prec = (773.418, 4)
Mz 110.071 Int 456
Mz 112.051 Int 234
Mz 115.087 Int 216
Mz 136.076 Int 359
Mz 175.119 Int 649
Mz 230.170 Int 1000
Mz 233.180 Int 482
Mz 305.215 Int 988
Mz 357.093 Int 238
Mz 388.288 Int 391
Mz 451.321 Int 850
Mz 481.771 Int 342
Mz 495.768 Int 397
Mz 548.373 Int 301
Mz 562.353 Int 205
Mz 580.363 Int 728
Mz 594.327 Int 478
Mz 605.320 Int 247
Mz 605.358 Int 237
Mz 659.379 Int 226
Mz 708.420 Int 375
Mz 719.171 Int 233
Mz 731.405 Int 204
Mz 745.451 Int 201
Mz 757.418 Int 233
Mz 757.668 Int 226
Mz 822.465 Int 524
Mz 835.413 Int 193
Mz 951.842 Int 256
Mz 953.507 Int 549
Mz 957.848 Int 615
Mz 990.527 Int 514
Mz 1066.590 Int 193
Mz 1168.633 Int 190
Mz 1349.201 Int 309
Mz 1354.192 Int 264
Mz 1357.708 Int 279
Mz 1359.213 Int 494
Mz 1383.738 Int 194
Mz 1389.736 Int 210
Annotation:
451.321 → y1 +K(+304.21)
580.363 → y2 +E
708.420 → y3 +Q
822.465 → y4 +N
953.507 → y5 +M
1066.590 → y6 +I
990.527 → b7
495.768 → b7 2+
562.353 → y2-H2O
659.379 → b4-NH3
757.418 → p-CH4SO 4+
305.215 → cleaved tag
757.668 → p-CH4SO 4+ M+1
Match: (+304.21)-GGTRGQEPQM(+15.99)K(+304.21)ETIMNQEK(+304.21) (90%)
Modified residues: a TMTpro tag on the N-terminus, oxidation on M10, a TMTpro tag on K11 and a TMTpro tag on K19; Bond coverage: 7 of 18; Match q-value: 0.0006; Neutral mass: 3089.643 Da

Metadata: Sample source (organism): Homo sapiens. Recorded for this sample: strain: LNCaP; material: nuclear lysate. The digestion used trypsin. Instrument and fragmentation method: Orbitrap Exploris 480, HCD.